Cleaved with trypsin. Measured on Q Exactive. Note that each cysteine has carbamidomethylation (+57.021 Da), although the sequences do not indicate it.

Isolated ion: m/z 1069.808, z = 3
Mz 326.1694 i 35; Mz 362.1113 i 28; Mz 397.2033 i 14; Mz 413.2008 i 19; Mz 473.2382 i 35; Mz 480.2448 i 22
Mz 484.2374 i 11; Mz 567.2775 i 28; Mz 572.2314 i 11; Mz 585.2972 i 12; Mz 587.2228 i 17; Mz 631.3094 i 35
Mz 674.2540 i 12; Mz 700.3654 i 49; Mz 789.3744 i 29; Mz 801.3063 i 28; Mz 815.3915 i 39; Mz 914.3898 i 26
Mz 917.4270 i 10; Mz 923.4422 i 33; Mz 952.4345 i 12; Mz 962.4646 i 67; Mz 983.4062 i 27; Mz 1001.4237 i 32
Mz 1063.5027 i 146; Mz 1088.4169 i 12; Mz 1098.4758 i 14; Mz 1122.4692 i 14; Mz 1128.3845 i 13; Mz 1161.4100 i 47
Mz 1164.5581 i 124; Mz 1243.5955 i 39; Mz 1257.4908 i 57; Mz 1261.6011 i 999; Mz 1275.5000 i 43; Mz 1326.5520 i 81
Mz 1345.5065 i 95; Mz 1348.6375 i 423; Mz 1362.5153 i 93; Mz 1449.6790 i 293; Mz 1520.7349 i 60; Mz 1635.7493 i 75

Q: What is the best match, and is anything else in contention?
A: SNCPQSGSDNDISPLDATSPTTFDNIYYK
Confidence: 0.99

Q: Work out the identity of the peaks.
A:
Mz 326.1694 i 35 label internal-PLD; Mz 362.1113 i 28 label b(3); Mz 397.2033 i 14 label unknown; Mz 413.2008 i 19 label internal-DISP; Mz 473.2382 i 35 label y(3); Mz 480.2448 i 22 label unknown
Mz 484.2374 i 11 label unknown; Mz 567.2775 i 28 label unknown; Mz 572.2314 i 11 label internal-PQSGSD; Mz 585.2972 i 12 label unknown; Mz 587.2228 i 17 label b(5); Mz 631.3094 i 35 label y(10)^2
Mz 674.2540 i 12 label b(6); Mz 700.3654 i 49 label y(5); Mz 789.3744 i 29 label unknown; Mz 801.3063 i 28 label unknown; Mz 815.3915 i 39 label y(6); Mz 914.3898 i 26 label unknown
Mz 917.4270 i 10 label unknown; Mz 923.4422 i 33 label y(16)^2; Mz 952.4345 i 12 label unknown; Mz 962.4646 i 67 label y(7); Mz 983.4062 i 27 label unknown; Mz 1001.4237 i 32 label unknown
Mz 1063.5027 i 146 label y(8); Mz 1088.4169 i 12 label unknown; Mz 1098.4758 i 14 label unknown; Mz 1122.4692 i 14 label unknown; Mz 1128.3845 i 13 label unknown; Mz 1161.4100 i 47 label unknown
Mz 1164.5581 i 124 label y(9); Mz 1243.5955 i 39 label y(10)-18; Mz 1257.4908 i 57 label b(12)-18; Mz 1261.6011 i 999 label y(10); Mz 1275.5000 i 43 label b(12); Mz 1326.5520 i 81 label unknown
Mz 1345.5065 i 95 label b(13)-17; Mz 1348.6375 i 423 label y(11); Mz 1362.5153 i 93 label b(13); Mz 1449.6790 i 293 label y(12); Mz 1520.7349 i 60 label y(13); Mz 1635.7493 i 75 label y(14)

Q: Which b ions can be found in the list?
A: b3, b5, b6, b12 and b13.